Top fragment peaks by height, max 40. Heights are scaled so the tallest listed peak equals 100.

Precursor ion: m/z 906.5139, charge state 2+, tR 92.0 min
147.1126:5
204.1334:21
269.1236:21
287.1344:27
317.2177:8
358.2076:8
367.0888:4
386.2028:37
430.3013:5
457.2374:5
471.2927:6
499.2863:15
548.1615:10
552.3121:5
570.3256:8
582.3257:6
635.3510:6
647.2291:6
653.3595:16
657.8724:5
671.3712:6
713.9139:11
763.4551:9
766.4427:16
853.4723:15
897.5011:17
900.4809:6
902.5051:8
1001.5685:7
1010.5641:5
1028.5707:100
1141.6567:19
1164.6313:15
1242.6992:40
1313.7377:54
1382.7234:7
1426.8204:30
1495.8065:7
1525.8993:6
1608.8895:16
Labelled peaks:
147.11  y_1
204.13  y_2
317.22  y_3
430.30  y_4
1028.57  y_9
1141.66  y_10
1242.70  y_11
1313.74  y_12
1426.82  y_13
713.91  y_13²⁺
1525.90  y_14
763.46  y_14²⁺
287.13  b_3
386.20  b_4
499.29  b_5
570.33  b_6
671.37  b_7
1382.72  b_13
1495.81  b_14
1608.89  b_15
1010.56  y_9-H2O
269.12  b_3-H2O
552.31  b_6-H2O
653.36  b_7-H2O
766.44  b_8-H2O
358.21  a_4
471.29  a_5
897.50  precursor-H2O²⁺
Likeliest peptide: GTQVIATIPSREELLGK
Match probability: 99%
Mods: none
Elemental formula: C79H138N22O26
Precursor error: -1.1 ppm
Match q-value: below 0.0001
Species: [Clostridium] asparagiforme

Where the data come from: The sample: material: cell lysate; treatment: vehicle (DMSO); time: 4 h. Digestion enzyme: trypsin. The mass spectrometer used for acquisition was Orbitrap Fusion.